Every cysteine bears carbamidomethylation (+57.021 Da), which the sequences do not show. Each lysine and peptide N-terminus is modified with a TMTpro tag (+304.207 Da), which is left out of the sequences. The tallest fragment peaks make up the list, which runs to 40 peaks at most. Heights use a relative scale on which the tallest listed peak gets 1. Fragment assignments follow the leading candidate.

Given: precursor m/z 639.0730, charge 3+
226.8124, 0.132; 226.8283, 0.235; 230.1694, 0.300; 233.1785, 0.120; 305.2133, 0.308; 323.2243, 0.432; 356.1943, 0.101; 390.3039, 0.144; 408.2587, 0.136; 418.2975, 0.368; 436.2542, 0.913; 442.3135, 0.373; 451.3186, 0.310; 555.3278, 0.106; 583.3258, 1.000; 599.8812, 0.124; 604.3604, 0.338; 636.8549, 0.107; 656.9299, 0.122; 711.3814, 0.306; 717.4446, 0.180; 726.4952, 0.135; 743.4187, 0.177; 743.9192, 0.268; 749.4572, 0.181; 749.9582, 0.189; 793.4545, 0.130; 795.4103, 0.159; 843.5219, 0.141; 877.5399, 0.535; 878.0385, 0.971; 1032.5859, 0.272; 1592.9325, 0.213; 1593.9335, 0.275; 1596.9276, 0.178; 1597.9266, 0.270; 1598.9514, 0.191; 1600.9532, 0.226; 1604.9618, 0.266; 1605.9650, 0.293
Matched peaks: y1 +K (451.32) | y2^2 +K (442.31) | y5^2 +SLD (599.88) | y8^2 +GEI (749.46) | b1 +L (418.30) | b3 +GE (604.36) | b4 +I (717.44) | b7 +SLD (1032.59) | a1 (390.30) | tag ion (305.21) | y8^2 13C (749.96)
Putative IDs:
- LGEISLDKK - 99%
Chemical formula: C68[13C]21H154N14[15N]6O24; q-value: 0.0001; Protein: Branched-chain amino acid transport system substrate-binding protein (livJ, Q6MGQ1)

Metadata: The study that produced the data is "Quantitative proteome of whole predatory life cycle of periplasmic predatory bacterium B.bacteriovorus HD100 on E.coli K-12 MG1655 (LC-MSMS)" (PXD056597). Species: Bdellovibrio bacteriovorus HD100. Experimental condition: strain: HD100 and K-12 MG1655; material: cell pellet; genotype: wild type; medium: Ca/HEPES buffer. Cleaved with trypsin. Data were collected on Orbitrap Fusion Lumos.